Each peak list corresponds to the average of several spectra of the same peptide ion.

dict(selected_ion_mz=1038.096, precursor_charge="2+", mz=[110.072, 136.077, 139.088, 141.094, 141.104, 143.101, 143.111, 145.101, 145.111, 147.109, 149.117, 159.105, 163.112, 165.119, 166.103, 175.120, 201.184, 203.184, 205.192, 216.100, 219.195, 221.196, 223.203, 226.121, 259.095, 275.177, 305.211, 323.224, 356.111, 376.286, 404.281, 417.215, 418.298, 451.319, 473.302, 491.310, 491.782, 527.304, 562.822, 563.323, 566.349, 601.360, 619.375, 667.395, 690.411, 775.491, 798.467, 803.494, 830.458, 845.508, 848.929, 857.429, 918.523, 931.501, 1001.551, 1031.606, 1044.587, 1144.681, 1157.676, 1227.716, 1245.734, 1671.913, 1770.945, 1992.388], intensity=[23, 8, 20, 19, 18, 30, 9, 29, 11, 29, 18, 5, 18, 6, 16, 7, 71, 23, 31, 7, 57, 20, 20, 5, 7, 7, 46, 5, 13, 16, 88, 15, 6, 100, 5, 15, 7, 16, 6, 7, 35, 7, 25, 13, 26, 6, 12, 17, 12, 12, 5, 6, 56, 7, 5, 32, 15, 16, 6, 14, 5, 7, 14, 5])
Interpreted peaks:
451.319  y1
404.281  b1
918.523  b6
305.211  tag ion
566.349  y2
1031.606  b7
690.411  b4
619.375  b3
803.494  b5
1144.681  b8
376.286  a1
491.310  b2
1044.587  y6
1227.716  b9-H2O
667.395  y3
830.458  y4
136.077  imm Y
601.360  b3-H2O
216.100  int(SQ)
931.501  y5
1671.913  y12
775.491  a5
1157.676  y7
1245.734  b9
473.302  b2-H2O
Peptide call: [+304.2054]-VSQALDILTYTN[+0.9840]K[+304.2054]
Match confidence: high
Alternatives: nothing close
Monoisotopic mass: 2074.1771 Da
Explained intensity: 48%
Protein: Large ribosomal subunit protein uL22 (rplV, P61175)
Species: Escherichia coli

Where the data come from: Species: Escherichia coli. The experiment used HCD for fragmentation.